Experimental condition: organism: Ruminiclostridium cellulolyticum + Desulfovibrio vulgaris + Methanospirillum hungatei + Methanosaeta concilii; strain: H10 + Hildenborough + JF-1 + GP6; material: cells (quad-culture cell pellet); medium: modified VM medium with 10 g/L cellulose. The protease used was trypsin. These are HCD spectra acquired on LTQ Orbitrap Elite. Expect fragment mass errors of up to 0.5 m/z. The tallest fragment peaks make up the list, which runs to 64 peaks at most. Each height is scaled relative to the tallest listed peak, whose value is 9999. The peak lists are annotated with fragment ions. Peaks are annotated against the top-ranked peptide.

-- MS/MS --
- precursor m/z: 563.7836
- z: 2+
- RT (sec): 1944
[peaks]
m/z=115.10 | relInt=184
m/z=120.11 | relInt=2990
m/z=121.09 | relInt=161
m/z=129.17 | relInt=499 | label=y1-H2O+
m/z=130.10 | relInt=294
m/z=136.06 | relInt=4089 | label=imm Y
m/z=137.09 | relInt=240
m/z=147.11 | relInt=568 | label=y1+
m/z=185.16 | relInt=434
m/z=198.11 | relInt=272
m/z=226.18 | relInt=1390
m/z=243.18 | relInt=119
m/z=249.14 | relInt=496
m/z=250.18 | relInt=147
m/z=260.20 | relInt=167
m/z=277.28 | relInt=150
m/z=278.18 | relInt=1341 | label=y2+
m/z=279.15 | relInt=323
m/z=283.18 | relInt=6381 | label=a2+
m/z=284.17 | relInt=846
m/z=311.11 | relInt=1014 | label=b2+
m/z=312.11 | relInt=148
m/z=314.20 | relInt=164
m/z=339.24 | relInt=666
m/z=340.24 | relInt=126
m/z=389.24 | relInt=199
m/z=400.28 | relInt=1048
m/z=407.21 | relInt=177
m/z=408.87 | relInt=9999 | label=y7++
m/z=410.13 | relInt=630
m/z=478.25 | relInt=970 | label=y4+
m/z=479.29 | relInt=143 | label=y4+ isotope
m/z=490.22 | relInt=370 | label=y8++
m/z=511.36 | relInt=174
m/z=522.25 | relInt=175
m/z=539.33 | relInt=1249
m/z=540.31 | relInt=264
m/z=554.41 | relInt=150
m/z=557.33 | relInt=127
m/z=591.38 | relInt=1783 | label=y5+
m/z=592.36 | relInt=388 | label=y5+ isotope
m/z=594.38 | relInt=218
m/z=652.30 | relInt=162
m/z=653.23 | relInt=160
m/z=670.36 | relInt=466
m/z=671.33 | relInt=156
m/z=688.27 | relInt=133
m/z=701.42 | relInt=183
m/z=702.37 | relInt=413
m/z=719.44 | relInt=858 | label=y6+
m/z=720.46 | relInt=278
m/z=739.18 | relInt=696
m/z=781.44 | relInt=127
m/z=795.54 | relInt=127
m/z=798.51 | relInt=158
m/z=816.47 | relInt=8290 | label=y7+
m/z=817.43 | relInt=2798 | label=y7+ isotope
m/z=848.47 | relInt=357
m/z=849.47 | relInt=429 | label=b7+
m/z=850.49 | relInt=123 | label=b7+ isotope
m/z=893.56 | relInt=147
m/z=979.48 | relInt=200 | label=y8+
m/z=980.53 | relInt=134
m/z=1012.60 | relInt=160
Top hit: FYPQIAEMK - firm, 99%
Modifications: none | Molecular formula: C53H79N11O14S | Monoisotopic mass: 1125.5529 Da | Precursor mass error: -0.2 ppm | Intensity explained: 70% | Backbone bonds with an ion: 7 of 8 | Source protein: Citramalate synthase (Ccel_3433, B8I1T6) | Observed mass: 1125.553 Da